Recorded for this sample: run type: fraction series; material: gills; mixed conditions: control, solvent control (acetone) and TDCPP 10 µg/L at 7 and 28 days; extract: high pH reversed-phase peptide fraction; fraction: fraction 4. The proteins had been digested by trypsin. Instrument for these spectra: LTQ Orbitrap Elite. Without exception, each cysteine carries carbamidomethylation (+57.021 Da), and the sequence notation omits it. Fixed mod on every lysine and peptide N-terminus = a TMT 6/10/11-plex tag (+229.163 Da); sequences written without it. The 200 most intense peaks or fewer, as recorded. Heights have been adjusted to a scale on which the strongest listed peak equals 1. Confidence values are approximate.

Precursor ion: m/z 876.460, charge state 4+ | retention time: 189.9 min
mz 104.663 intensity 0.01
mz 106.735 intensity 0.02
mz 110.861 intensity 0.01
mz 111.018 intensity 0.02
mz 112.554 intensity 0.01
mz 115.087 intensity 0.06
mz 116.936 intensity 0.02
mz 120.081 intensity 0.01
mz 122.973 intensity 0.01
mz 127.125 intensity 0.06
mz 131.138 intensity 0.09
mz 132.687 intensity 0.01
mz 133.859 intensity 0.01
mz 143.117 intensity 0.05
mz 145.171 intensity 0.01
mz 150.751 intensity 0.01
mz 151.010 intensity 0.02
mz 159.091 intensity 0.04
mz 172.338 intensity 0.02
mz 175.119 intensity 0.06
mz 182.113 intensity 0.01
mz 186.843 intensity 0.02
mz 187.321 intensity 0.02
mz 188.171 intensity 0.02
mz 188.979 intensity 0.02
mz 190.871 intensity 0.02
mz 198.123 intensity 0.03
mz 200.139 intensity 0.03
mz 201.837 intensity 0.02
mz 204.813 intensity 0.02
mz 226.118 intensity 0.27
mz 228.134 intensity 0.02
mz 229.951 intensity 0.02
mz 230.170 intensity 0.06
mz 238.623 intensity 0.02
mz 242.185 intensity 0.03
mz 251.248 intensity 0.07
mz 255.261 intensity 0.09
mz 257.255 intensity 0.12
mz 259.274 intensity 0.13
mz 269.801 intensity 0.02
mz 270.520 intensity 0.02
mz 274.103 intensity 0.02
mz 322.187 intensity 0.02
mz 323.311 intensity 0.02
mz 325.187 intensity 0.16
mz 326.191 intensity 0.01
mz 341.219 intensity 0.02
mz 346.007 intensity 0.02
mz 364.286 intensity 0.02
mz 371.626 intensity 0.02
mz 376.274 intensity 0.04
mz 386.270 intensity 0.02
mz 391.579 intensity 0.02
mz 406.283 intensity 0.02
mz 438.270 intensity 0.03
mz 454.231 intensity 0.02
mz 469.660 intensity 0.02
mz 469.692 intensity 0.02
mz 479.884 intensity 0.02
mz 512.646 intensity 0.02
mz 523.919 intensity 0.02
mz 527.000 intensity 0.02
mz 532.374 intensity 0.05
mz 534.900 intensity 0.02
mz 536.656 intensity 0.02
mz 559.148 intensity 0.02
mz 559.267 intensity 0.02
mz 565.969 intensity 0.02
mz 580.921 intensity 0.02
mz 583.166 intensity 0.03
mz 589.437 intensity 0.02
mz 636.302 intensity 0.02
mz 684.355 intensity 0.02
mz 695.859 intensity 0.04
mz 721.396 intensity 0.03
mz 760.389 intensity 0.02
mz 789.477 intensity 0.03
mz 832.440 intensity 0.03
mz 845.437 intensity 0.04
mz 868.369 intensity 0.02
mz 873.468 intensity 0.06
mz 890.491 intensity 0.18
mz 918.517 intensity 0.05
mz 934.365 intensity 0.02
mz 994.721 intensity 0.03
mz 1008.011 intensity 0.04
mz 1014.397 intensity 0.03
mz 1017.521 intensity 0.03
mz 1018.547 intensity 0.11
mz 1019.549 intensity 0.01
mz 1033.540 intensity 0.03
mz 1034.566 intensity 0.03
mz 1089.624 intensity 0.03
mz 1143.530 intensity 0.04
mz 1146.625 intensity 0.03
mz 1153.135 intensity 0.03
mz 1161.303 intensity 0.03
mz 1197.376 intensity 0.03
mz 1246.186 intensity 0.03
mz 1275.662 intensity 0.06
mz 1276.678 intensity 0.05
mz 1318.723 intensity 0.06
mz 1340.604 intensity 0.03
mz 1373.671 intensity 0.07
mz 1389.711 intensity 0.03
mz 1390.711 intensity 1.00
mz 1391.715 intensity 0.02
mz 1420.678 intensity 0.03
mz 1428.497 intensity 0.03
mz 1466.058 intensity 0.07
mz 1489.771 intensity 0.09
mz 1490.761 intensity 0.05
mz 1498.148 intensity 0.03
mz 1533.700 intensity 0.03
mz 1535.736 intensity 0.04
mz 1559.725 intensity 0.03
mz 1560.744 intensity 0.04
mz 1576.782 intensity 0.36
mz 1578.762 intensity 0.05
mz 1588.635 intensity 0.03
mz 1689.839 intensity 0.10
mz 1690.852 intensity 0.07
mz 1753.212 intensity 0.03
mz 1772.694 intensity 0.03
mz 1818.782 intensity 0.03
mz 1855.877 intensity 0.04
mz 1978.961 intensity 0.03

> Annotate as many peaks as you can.
175.119 y_1 +R; 532.374 y_2 +K; 789.477 y_4 +QE; 918.517 y_5 +E; 1033.540 y_6 +D; 1146.625 y_7 +L; 1275.662 y_8 +E; 1576.782 y_10 +WD; 1689.839 y_11 +I; 845.437 y_11(2+); 386.270 b_1 +R; 890.491 b_5; 1018.547 b_6 +Q; 1390.711 b_10; 695.859 b_10(2+); 1489.771 b_11 +V; 1420.678 y_22-17(2+); 873.468 b_5-17; 1373.671 b_10-17; 198.123 PQ-28 internal; 200.139 QV-28 internal; 226.118 PQ internal; 228.134 QV internal; 274.103 GTD internal; 325.187 VPQ internal; 341.219 QVI internal; 438.270 PQVI internal; 120.081 immonium F; 159.091 immonium W; 230.170 tag ion; 127.125 tag reporter; 131.138 tag reporter; 326.191 VPQ internal 13C; 1019.549 b_6 13C; 1391.715 b_10 13C; 1690.852 y_11 13C

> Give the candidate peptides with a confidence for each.
RFLEDQVGTDVPQVIWDELDEQEKR (prob. 0.98)

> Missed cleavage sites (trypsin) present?
2, on the C-terminal side of R1 and K24.

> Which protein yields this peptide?
phosphoenolpyruvate carboxykinase (GTP) (MGAL_10B018446, A0A8B6CG53), residues 617 to 641.

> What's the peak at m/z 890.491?
The peak at m/z 890.491 comes from b_5, that is, the first 5 residues (RFLED), charge 1+.